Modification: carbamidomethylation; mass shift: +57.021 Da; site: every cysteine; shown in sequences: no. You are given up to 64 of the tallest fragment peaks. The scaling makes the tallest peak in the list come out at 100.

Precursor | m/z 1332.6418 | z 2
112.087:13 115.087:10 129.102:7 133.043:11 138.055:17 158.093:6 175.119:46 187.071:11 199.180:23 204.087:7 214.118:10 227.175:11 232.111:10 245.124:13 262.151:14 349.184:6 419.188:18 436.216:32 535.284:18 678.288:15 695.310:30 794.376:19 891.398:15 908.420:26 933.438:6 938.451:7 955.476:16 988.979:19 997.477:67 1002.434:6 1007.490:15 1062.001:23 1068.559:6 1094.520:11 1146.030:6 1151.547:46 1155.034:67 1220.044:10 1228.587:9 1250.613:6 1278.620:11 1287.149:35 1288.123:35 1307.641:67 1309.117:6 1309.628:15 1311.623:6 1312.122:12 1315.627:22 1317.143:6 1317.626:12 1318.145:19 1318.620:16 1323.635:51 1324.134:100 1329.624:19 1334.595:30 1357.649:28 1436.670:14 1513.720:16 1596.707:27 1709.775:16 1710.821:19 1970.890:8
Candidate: LLEGEEQRLCEGVGSVNVCVSSSR, firm, 99%
Mods: only the fixed ones; Formula: C107H182N34O41S2; Calculated mass: 2663.2643 Da; Mass error: +1.8 ppm; Intensity explained: 74%; Cleavages seen: 21 of 23; Source protein: Keratin, type II cuticular Hb6 (KRT86, O43790); Location: 409-432; Organism: Homo sapiens; Neutral mass: 2663.269 Da; Order not shown by the fragments: G4-E5
Marked peaks:
175.119 y1
262.151 y2
349.184 y3
436.216 y4
535.284 y5
695.310 y6
794.376 y7
908.420 y8
1007.490 y9
1094.520 y10
1151.547 y11
1250.613 y12
1307.641 y13
1436.670 y14
1596.707 y15
1709.775 y16
933.438 y17 2+
997.477 y18 2+
1062.001 y19 2+
1155.034 y21 2+
227.175 b2
955.476 b8
1068.559 b9
1228.587 b10
1357.649 b11
1513.720 b13
158.093 y1-NH3
245.124 y2-NH3
419.188 y4-NH3
678.288 y6-NH3
891.398 y8-NH3
988.979 y18-NH3 2+
1146.030 y21-H2O 2+
938.451 b8-NH3
199.180 a2
1323.635 parent-H2O 2+
1324.134 parent-NH3 2+
187.071 int EG
214.118 int VN
112.087 immonium R-NH3
133.043 immonium C(cam)

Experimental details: The sample material stems from Homo sapiens. Conditions of this sample: material: peripheral blood mononuclear cells; treatment: untreated control; extract: nuclear proteins; method: Q Exactive LC-MS/MS. Proteins were proteolysed with trypsin. Fragmentation technique: HCD.